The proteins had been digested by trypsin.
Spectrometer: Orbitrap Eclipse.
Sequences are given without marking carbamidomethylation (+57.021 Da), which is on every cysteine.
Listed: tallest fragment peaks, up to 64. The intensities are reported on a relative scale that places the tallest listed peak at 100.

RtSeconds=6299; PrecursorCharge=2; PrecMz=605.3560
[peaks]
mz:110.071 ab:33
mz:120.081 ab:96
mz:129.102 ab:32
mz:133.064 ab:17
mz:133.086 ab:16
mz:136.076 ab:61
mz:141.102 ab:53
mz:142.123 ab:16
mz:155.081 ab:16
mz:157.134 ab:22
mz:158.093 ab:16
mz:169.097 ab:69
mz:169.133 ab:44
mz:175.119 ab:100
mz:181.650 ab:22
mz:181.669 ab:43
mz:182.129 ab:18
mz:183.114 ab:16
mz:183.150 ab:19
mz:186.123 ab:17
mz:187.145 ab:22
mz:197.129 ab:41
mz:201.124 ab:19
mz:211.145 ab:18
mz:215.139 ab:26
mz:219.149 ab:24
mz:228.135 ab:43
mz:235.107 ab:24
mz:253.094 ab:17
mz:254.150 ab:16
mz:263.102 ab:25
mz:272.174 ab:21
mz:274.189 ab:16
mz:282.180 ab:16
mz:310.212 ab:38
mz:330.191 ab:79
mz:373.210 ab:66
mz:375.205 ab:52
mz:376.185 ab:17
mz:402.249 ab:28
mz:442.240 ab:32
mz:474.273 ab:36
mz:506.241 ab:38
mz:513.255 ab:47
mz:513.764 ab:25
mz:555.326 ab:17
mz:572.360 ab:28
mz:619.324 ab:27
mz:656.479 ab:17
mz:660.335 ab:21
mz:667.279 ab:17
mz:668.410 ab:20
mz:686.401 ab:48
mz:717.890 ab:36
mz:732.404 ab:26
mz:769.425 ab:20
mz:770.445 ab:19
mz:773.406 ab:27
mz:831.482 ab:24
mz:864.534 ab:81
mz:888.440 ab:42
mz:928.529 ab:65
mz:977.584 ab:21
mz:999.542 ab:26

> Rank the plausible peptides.
APLPVLLPSM(+15.99)R
Chance of being right: 99%

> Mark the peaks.
141.102	a2
158.093	y1-NH3
169.097	b2
175.119	y1
282.180	b3
310.212	int(LPV)
442.240	y4-CH4SO
506.241	y4
555.326	y5-CH4SO
619.324	y5
668.410	y6-CH4SO
732.404	y6
831.482	y7
864.534	y8-CH4SO
928.529	y8

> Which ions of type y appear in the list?
y1, y4, y5, y6, y7 and y8.

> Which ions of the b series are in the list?
b2 and b3.

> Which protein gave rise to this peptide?
Mycofactocin precursor peptide peptidase (mftE, P9WP59), residues 190 to 200.